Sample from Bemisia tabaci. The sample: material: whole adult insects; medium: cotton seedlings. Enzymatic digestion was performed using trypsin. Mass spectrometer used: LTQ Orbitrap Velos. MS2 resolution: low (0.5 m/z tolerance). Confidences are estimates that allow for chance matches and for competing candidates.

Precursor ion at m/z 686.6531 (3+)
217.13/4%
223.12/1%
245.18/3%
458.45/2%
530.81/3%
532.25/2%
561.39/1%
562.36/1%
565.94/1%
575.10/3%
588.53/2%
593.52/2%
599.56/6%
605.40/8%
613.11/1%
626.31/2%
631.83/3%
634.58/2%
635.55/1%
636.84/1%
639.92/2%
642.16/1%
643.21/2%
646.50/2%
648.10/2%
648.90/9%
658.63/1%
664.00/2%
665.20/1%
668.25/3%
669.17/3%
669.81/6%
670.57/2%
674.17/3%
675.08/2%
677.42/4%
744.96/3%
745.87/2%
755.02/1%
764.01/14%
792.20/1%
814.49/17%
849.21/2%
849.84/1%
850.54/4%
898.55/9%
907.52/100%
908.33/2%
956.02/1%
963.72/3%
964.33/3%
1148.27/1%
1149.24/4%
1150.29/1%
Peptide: MIWTYTSDMHDVVQFGK, probability 99%
Precursor mass error: -0.6 ppm
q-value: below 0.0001
Protein: Delta-1-pyrroline-5-carboxylate synthase (BEMITA_LOCUS339, A0A9N9ZZY5)
Location: 297-313
Observed mass: 2056.937 Da
Residues the ladder does not order: Y5-T6, S7-D8, M9-D11, V12-K17
Peak identities: 217.13 a2 | 245.18 b2 | 530.81 y9 2+ | 605.40 y15 3+ | 631.83 y11 2+ | 677.42 y6 | 764.01 y13 2+ | 814.49 y14 2+ | 898.55 y15-H2O 2+ | 907.52 y15 2+ | 964.33 y16 2+